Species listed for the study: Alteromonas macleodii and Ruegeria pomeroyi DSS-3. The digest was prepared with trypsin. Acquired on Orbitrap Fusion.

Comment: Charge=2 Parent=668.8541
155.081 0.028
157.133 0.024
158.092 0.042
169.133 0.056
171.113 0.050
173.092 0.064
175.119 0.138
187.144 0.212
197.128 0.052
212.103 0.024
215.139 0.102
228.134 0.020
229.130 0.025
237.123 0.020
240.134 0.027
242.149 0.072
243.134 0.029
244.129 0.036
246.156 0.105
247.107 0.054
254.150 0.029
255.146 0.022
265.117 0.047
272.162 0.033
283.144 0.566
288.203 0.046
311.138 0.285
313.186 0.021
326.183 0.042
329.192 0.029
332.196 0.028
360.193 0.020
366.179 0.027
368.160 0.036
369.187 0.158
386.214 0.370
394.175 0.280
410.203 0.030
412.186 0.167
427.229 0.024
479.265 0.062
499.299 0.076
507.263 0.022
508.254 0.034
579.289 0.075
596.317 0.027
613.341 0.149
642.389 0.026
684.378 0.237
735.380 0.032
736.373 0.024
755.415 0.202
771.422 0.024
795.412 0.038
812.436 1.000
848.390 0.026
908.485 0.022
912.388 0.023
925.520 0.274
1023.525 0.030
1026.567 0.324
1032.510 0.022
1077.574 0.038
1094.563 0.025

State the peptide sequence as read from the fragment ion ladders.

From precursor m/z 668.8541 and charge 2+, the neutral mass comes to 1335.694 Da.

y ladder, starting at 19.018 for water plus a proton, read from the C-terminus:
y1 175.119: +156.101 = R
y(n) 386.214: +211.095 = perhaps N + P (order unknown)
y(n) 499.299: +113.085 = L/I
y(n) 613.341: +114.042 = N
y(n) 684.378: +71.037 = A
y(n) 755.415: +71.037 = A
y(n) 812.436: +57.021 = G
y(n) 925.520: +113.084 = L/I
y(n) 1026.567: +101.047 = T
Subtracting the last y ion from MH+: 310.13 = perhaps F + Y (order unknown)

b fragments, read from the N-terminus, starting with one proton (1.007):
b2 311.138: +310.131 = perhaps F + Y (order unknown)
b3 412.186: +101.048 = T

The steps fix <gap 310.131>TLGAANL<gap 211.095>R, where a mass stands for residues that they leave open. I and L are not distinguished.

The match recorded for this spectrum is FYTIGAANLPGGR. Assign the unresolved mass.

310.131 = FY (calculated 310.132)
211.095 = PGG (calculated 211.096)
Peptide mass: 1335.694 Da (calculated).

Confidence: 0.99
Fragment ions: 812.44 is y9; 283.14 is a2; 386.21 is y4; 1026.57 is y11; 311.14 is b2; 394.18 is b3-H2O; 925.52 is y10; 684.38 is y7; 187.14 is internal TI-CO; 755.42 is y8; 412.19 is b3; 369.19 is y4-NH3; 613.34 is y6; 175.12 is y1; 215.14 is internal TI; 499.30 is y5; 242.15 is internal IGA; 247.11 is internal YT-H2O; 197.13 is internal TI-H2O; 171.11 is internal IG; 265.12 is internal YT; 158.09 is y1-NH3; 795.41 is y9-NH3; 272.16 is internal TIG; 254.15 is internal TIG-H2O; 155.08 is internal PG; 596.32 is y6-NH3; 212.10 is internal PGG; 908.49 is y10-NH3; 507.26 is b4-H2O; 313.19 is internal IGAA; 237.12 is internal YT-CO; 228.13 is internal NL